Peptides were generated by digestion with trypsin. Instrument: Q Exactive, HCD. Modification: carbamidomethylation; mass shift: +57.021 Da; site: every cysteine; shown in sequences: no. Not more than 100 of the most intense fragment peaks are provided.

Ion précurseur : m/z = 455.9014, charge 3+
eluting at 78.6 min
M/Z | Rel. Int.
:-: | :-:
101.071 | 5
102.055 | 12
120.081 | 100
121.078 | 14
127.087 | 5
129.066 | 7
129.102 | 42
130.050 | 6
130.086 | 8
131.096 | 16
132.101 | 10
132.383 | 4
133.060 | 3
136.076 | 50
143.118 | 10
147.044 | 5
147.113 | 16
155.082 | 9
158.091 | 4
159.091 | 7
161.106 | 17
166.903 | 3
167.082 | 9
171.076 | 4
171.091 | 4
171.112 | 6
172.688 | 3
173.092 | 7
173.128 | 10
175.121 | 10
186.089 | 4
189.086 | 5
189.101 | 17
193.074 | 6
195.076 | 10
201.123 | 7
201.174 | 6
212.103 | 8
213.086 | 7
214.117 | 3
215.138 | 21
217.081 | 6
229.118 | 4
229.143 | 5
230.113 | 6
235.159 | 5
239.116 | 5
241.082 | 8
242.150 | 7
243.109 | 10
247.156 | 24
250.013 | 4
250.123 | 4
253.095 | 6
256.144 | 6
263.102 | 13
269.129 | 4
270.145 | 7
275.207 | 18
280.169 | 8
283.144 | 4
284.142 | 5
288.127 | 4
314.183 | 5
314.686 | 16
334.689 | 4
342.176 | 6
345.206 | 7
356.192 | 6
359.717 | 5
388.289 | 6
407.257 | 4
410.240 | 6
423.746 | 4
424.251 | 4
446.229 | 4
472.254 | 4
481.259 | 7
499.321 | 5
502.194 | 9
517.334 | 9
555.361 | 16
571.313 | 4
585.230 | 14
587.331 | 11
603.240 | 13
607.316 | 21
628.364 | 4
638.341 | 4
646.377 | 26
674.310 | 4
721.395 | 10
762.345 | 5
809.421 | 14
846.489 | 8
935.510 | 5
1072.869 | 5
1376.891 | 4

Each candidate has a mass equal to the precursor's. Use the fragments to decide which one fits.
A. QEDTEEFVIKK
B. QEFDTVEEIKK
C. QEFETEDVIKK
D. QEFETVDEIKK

Candidate B. Number of matched b and y ions: 3 for A, 8 for B, 4 for C and 5 for D.

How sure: 0.99
Peak identities: 101.071 a1; 102.055 immonium E; 120.081 immonium F; 129.102 y1-H2O; 130.086 y1-NH3; 147.113 y1; 230.113 a2; 241.082 b2-NH3; 275.207 y2; 314.686 y5-H2O^2; 388.289 y3; 423.746 y7^2; 424.251 y7^2+i; 472.254 y8-H2O^2; 481.259 y8^2; 499.321 y4-H2O; 502.194 b4-H2O; 517.334 y4; 603.240 b5-H2O; 628.364 y5-H2O; 646.377 y5; 846.489 y7